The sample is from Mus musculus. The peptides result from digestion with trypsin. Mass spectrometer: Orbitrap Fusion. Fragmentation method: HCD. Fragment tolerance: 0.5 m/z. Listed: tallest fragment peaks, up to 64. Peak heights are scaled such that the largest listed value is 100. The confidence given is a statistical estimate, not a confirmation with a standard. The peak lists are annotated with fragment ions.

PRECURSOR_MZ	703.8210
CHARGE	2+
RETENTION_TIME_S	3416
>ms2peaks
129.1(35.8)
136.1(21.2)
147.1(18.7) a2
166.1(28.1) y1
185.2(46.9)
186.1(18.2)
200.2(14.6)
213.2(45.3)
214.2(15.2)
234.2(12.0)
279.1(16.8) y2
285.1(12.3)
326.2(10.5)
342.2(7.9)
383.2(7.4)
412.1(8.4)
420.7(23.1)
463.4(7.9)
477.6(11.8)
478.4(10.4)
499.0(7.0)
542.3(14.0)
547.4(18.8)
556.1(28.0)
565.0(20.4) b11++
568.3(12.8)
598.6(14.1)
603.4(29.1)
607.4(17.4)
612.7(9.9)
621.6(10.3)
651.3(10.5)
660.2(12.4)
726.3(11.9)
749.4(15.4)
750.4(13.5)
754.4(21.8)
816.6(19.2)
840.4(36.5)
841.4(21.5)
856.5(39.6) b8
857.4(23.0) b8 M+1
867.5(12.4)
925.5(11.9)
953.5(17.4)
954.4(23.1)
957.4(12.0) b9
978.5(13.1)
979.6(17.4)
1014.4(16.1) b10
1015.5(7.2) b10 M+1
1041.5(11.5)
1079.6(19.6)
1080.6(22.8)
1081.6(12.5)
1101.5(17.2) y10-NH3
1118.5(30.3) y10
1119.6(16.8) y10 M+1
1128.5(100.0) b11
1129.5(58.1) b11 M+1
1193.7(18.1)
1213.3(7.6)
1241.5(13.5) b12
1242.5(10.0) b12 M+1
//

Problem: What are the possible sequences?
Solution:
* SSNPADHFTGNIF (98%)

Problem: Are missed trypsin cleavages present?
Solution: No missed cleavages.

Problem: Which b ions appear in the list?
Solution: b8, b9, b10, b11 and b12.

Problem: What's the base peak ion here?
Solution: That peak, m/z 1128.5, is b11: the first 11 residues (SSNPADHFTGN), charge 1+.